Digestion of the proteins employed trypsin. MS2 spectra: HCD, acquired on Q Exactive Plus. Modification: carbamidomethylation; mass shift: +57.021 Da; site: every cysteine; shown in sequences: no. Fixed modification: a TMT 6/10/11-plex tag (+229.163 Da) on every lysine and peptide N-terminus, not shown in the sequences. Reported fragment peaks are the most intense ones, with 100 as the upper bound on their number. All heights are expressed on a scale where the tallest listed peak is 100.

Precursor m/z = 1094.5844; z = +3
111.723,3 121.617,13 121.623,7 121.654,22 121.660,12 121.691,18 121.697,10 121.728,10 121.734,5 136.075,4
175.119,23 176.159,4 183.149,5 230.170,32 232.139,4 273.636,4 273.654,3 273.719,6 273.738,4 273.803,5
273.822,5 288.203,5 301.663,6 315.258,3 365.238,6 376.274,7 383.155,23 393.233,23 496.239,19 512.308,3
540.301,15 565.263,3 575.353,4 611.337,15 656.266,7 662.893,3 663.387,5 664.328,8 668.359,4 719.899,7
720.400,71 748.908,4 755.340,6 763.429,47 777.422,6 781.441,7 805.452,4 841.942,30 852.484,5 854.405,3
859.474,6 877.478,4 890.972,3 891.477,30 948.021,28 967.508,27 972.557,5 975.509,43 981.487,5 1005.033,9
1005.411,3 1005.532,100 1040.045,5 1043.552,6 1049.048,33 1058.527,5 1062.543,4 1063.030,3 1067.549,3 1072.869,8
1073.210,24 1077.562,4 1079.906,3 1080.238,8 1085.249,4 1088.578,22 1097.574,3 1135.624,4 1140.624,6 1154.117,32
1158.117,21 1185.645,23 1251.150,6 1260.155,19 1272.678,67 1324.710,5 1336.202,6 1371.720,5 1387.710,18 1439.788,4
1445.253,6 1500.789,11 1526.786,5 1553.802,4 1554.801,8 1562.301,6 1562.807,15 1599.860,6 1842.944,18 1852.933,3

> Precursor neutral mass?
3280.731 Da; that is (m/z − 1.00728) times 3.

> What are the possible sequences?
- YFAGLADKDGGEVIDSPIPDSTSTVIR - 99%

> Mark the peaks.
  1005.532 b15(2+)
  720.400 b9(2+)
  1272.678 y12
  763.429 y7
  975.509 y9
  1049.048 b16(2+)
  1154.117 b18(2+)
  230.170 tag ion
  891.477 b13(2+)
  841.942 b12(2+)
  948.021 b14(2+)
  967.508 b7
  175.119 y1
  1185.645 y11
  393.233 b1
  1158.117 y20(2+)
  1260.155 b20(2+)
  1387.710 y13
  1842.944 y18
  540.301 b2
  611.337 b3
  1500.789 y14
  781.441 b5
  365.238 a1
  1251.150 y22(2+)
  1336.202 y24(2+)
  1445.253 y26(2+)
  777.422 b11(2+)
  1599.860 y15
  852.484 b6
  1040.045 b16-18(2+)
  288.203 y2
  1371.720 y25(2+)
  136.075 Y immonium
  748.908 b10(2+)
  668.359 b4
  575.353 y5
  1439.788 b9
  512.308 a2
  662.893 b8(2+)
  1097.574 b17(2+)

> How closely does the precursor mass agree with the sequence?
A theoretical m/z of 1094.5817 puts the error at +2.5 ppm.